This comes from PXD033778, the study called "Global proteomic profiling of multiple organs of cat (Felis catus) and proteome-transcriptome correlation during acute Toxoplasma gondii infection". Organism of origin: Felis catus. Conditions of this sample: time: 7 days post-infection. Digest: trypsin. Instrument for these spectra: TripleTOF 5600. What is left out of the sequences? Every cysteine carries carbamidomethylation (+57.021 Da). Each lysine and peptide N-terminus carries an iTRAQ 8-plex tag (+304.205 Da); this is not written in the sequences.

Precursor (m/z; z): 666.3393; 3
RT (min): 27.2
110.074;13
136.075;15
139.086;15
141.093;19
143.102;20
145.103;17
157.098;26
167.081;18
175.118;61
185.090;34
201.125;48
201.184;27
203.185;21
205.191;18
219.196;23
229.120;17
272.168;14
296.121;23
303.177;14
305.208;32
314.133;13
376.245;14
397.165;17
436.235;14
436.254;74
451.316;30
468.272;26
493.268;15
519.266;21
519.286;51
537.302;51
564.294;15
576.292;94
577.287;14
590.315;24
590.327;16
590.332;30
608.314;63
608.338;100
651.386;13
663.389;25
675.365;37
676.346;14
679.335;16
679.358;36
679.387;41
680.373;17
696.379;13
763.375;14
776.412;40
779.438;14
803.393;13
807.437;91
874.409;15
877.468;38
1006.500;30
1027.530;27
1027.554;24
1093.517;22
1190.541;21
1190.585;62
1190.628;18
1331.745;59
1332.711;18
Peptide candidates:
1. MTAAQPSETTVGNMVR 99%
Modified residues: only the fixed ones
Formula: C75[13C]7H141N24[15N]O28S2
Error: -3.2 ppm
Intensity explained: 53%
Precursor neutral mass: 1995.996 Da
Fragment ions: 175.118: y1, 519.266: y4, 576.292: y5, 675.365: y6, 776.412: y7, 877.468: y8, 1006.500: y9, 1093.517: y10, 1190.585: y11, 436.254: b1, 537.302: b2, 608.338: b3, 679.387: b4, 807.437: b5, 519.286: b2-H2O, 590.327: b3-H2O, 651.386: a4, 779.438: a5, 157.098: internal-VG, 167.081: internal-PS-H2O, 185.090: internal-PS, 201.125: internal-TV, 314.133: internal-PSE